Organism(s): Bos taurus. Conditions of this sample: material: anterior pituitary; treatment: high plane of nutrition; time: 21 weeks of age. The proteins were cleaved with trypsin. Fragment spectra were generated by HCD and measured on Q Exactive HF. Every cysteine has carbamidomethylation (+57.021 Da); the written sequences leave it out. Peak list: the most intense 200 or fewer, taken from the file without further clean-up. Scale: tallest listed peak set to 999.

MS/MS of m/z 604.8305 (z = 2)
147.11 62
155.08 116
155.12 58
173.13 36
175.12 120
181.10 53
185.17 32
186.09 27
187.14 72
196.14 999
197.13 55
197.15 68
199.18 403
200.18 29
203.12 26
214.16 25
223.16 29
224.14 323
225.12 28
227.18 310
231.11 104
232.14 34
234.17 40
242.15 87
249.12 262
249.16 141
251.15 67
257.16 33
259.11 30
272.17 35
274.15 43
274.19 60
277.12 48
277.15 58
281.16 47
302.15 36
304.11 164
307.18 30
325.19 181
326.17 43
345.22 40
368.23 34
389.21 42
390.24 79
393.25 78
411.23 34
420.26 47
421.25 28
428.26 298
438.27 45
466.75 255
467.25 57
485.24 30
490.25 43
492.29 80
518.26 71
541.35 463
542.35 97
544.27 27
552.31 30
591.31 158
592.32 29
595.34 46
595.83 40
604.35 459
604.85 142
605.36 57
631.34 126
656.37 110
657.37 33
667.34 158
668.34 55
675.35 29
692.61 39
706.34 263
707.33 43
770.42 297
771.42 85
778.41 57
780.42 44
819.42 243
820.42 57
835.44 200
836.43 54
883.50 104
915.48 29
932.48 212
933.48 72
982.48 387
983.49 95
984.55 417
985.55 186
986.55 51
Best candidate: LLYLDTSEVR - 99%
Mods: none
Calculated mass: 1207.6449 Da
Bond coverage: 6 of 9
Protein match: Extended synaptotagmin-1 (ESYT1, A0AAF6DMB5)
Position in protein: 609-618
Protein's organism: Bos taurus
Measured neutral mass: 1207.646 Da
Order not shown by the fragments: T6-E8
Peak labels: a2 at 199.18, y8 at 982.48, b2 at 227.18, y6 at 706.34, y7 at 819.42, internal DTS at 304.11, y5 at 591.31, y1 at 175.12, y8 iso1 at 983.49, b3 at 390.24, y2 at 274.19, y7 iso1 at 820.42, y6 iso1 at 707.33, y2-NH3 at 257.16, y5 iso1 at 592.32, a2 iso1 at 200.18
Another precursor seems to contribute: EFPGFLENQK (2+, m/z 604.80): y1 at 147.11, b2 at 277.12, y3 at 389.21, y4 at 518.26, y5 at 631.34, y6 at 778.41, y8 at 932.48